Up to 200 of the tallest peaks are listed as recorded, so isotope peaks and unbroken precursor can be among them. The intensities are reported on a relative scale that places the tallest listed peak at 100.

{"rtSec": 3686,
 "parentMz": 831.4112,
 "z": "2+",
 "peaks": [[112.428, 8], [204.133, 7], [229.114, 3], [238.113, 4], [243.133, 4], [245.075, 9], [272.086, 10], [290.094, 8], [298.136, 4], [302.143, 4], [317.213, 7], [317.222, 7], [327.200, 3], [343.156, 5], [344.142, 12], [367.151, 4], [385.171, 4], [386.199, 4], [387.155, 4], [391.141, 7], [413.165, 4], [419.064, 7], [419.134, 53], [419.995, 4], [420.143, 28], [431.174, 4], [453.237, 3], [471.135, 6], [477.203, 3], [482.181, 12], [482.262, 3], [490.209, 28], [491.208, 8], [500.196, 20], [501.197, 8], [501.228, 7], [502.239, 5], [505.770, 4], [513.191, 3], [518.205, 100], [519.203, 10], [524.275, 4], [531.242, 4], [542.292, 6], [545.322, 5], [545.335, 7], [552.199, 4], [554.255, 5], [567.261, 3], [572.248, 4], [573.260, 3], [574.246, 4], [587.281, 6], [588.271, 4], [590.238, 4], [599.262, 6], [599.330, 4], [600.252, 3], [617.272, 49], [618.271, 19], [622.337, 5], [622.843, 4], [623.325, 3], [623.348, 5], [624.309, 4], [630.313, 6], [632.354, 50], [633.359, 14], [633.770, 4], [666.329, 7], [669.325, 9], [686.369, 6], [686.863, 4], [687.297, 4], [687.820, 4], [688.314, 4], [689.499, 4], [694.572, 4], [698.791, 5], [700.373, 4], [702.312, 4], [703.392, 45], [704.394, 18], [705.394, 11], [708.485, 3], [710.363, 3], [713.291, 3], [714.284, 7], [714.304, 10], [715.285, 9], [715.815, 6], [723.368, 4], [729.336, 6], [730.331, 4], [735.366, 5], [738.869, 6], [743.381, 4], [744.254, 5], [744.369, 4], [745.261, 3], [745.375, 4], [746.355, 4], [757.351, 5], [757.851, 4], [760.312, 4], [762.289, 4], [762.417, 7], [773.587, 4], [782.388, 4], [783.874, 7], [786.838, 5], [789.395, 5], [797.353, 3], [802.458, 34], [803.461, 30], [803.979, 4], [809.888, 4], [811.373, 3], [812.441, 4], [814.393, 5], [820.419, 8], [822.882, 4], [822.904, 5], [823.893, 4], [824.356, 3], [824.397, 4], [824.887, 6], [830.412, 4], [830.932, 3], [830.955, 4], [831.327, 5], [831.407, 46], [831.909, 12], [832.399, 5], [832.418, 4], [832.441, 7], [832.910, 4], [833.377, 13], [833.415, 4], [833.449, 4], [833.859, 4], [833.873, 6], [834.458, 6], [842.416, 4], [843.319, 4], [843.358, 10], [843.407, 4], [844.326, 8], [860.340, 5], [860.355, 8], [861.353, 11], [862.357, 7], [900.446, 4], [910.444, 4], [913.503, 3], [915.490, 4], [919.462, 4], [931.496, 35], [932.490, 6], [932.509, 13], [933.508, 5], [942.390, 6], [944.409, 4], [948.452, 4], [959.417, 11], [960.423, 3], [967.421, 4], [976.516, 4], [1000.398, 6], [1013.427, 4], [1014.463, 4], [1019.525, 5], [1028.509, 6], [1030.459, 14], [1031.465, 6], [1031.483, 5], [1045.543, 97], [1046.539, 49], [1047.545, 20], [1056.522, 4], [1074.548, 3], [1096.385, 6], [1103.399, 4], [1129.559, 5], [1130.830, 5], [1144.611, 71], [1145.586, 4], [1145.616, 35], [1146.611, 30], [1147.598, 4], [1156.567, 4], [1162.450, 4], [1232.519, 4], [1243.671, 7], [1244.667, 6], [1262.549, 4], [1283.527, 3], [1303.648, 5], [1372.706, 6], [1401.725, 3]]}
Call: SSDEVVNEVASDILGK
P(correct): 99%
Elemental formula: C69H116N18O29
Monoisotopic mass: 1660.8156 Da
Precursor error: -4.6 ppm
Bonds covered: 13 of 15
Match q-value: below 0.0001
Ions assigned: 204.133 = y2; 229.114 = int. EV; 245.075 = int. DE; 272.086 = b3-H2O; 290.094 = b3; 317.213 = y3; 343.156 = int. VNE; 344.142 = int. DEV; 391.141 = a4; 419.134 = b4; 431.174 = int. SDEV; 490.209 = a5; 491.208 = a5 isotope; 500.196 = b5-H2O; 501.197 = b5-H2O isotope; 518.205 = b5; 519.203 = b5 isotope; 545.322 = y5; 599.262 = b6-H2O; 617.272 = b6; 618.271 = b6 isotope; 622.337 = y12++; 622.843 = y12++ isotope; 623.348 = y12++ 2nd isotope; 632.354 = y6; 633.359 = y6 isotope; 686.369 = y7-NH3; 686.863 = y13++; 703.392 = y7; 704.394 = y7 isotope; 705.394 = y7 2nd isotope; 713.291 = b7-H2O; 714.284 = b7-NH3; 735.366 = y14-H2O++; 744.369 = y14++; 802.458 = y8; 803.461 = y8 isotope; 822.904 = precursor-NH3++; 831.407 = precursor++; 831.909 = precursor++ isotope; 832.418 = precursor++ 2nd isotope; 843.319 = b8-NH3; 860.355 = b8; 913.503 = y9-H2O; 931.496 = y9; 942.390 = b9-NH3; 959.417 = b9; 960.423 = b9 isotope; 1013.427 = b10-NH3; 1028.509 = y10-NH3; 1030.459 = b10; 1031.465 = b10 isotope; 1045.543 = y10; 1046.539 = y10 isotope; 1047.545 = y10 2nd isotope; 1144.611 = y11; 1145.616 = y11 isotope; 1146.611 = y11 2nd isotope; 1232.519 = b12; 1243.671 = y12; 1244.667 = y12 isotope; 1372.706 = y13

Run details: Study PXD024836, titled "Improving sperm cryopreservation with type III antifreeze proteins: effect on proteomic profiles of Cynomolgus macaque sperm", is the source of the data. Protein cleavage by trypsin. Instrument used: timsTOF Pro.